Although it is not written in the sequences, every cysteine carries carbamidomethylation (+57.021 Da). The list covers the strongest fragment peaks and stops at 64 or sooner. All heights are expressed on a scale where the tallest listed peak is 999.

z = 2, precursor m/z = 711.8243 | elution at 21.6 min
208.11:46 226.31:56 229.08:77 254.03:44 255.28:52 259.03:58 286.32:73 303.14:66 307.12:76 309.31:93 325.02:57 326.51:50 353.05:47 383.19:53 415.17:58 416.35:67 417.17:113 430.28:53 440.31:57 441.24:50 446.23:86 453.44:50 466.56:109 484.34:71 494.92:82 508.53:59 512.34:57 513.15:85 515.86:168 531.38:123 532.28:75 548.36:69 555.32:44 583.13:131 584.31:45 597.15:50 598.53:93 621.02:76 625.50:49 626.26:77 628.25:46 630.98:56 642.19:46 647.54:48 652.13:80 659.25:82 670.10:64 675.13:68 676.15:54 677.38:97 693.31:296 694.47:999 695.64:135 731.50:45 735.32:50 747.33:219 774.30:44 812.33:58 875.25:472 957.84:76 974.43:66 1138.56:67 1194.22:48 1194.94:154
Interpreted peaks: y2+ +QR at 303.14 | y3+ +N at 417.17 | y4+ +N at 531.38 | y6+ +DT at 747.33 | y7+ +Q at 875.25 | y8+ +V at 974.43 | b2+ +NN at 229.08 | b5+ +GYV at 548.36 | y4-H2O+ at 513.15 | b6-NH3+ at 659.25 | b7-NH3+ at 774.30
Proposed peptides:
1. NNGYVQDTNNQR (confident)
Theoretical neutral mass: 1421.6284 Da; Precursor error: +4.0 ppm; Intensity explained: 23%; Backbone bonds with an ion: 7 of 11; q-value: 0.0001; Residues whose order the peaks leave open: G3-Y4, D7-T8, Q11-R12

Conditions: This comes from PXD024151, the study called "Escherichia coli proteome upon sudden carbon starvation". The material is from Escherichia coli. The study compares the proteome of Escherichia coli in exponential growth in LB with cells that were suddenly shifted to carbon-free M9 salts for 4 hours. Each condition has two biological replicates, analysed label-free. The sample: material: cells. Protein cleavage by trypsin. Acquisition: CID on LTQ Orbitrap Elite. Expect fragment mass errors of up to 0.5 m/z.